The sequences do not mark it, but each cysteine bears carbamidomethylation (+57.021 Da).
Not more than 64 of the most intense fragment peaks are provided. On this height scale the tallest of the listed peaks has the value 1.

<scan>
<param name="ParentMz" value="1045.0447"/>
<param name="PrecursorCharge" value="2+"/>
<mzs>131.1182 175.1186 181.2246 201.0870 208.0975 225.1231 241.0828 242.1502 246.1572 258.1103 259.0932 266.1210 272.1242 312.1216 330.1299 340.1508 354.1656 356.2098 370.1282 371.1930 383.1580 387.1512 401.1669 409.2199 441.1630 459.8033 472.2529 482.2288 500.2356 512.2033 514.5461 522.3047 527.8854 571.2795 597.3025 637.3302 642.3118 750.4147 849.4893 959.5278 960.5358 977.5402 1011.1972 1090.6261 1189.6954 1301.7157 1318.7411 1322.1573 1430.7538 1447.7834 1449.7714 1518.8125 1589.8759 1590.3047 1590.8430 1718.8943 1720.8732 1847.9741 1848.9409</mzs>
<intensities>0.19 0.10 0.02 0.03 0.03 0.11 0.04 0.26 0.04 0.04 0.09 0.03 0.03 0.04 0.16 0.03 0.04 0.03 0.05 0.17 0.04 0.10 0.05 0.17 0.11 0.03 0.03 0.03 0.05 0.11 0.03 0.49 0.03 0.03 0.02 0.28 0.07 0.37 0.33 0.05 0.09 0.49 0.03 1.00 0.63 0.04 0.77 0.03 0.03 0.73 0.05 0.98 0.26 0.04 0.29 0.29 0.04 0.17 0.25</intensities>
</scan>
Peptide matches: {"LQEEAAEEVLQVLDLYAR": 0.99}
Modified residues: none; Monoisotopic mass: 2088.0739 Da; Matched intensity: 83%; Bond coverage: 16 of 17; Species: Trichoplusia ni; Measured neutral mass: 2088.075 Da; Order not fixed by the main ion series: L1-Q2
Annotation: {"y1": 175.1186, "int. EA": 201.0870, "b2-NH3": 225.1231, "int. EE-H2O": 241.0828, "b2": 242.1502, "y2": 246.1572, "int. QE": 258.1103, "int. EE": 259.0932, "int. EAA": 272.1242, "int. EEA-H2O": 312.1216, "int. EEA": 330.1299, "b3-NH3": 354.1656, "b3": 371.1930, "int. QEE": 387.1512, "int. EEAA": 401.1669, "y3": 409.2199, "b4-H2O": 482.2288, "b4": 500.2356, "y4": 522.3047, "b5": 571.2795, "y5": 637.3302, "b6": 642.3118, "y6": 750.4147, "y7": 849.4893, "y8-H2O": 959.5278, "y8": 977.5402, "y9": 1090.6261, "y10": 1189.6954, "y11-NH3": 1301.7157, "y11": 1318.7411, "y12-NH3": 1430.7538, "y12": 1447.7834, "y13": 1518.8125, "y14": 1589.8759, "y15": 1718.8943}

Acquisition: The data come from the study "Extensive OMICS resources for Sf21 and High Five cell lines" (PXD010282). The study's record names Spodoptera frugiperda and Trichoplusia ni. The sample: strain: High Five; material: cells; extract: tryptic peptides, high pH reversed-phase prefractionated; method: MaxQuant Andromeda peak list, HCD FTMS. The protein sample was treated with trypsin for digestion. Fragment m/z values are singly charged equivalents where a charge could be assigned, and as recorded otherwise.